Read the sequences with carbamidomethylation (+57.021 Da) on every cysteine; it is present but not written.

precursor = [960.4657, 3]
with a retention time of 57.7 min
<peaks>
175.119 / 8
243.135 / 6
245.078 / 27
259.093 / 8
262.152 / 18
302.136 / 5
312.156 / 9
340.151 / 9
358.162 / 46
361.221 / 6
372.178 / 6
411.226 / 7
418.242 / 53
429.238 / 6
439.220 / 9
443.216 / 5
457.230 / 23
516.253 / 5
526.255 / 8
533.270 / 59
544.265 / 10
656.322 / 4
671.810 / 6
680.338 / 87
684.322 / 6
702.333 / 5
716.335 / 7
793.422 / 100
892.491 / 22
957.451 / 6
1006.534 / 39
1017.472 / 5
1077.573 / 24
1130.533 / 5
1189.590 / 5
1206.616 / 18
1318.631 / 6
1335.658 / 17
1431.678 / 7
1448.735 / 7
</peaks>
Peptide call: EDIVSSANNSLTEALEEANVLFDGVSR (confident, 99%)
Modifications: none | Error: -2.8 ppm | Share of listed intensity explained: 92% | Backbone bonds with an ion: 19 of 26 | Taxon: Homo sapiens | Measured neutral mass: 2878.375 Da
Labelled peaks: 175.119 = y1; 262.152 = y2; 361.221 = y3; 418.242 = y4; 533.270 = y5; 680.338 = y6; 793.422 = y7; 892.491 = y8; 1006.534 = y9; 1077.573 = y10; 1206.616 = y11; 1335.658 = y12; 1448.735 = y13; 245.078 = b2; 358.162 = b3; 457.230 = b4; 544.265 = b5; 702.333 = b7; 1130.533 = b11; 1189.590 = y11-NH3; 1318.631 = y12-NH3; 340.151 = b3-H2O; 439.220 = b4-H2O; 526.255 = b5-H2O; 684.322 = b7-H2O; 429.238 = a4; 243.135 = int. LE; 259.093 = int. EE; 302.136 = int. TEA; 372.178 = int. LEE; 443.216 = int. EALE

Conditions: Derived from Homo sapiens. Digestion of the proteins employed trypsin. Fragment ions were generated by HCD.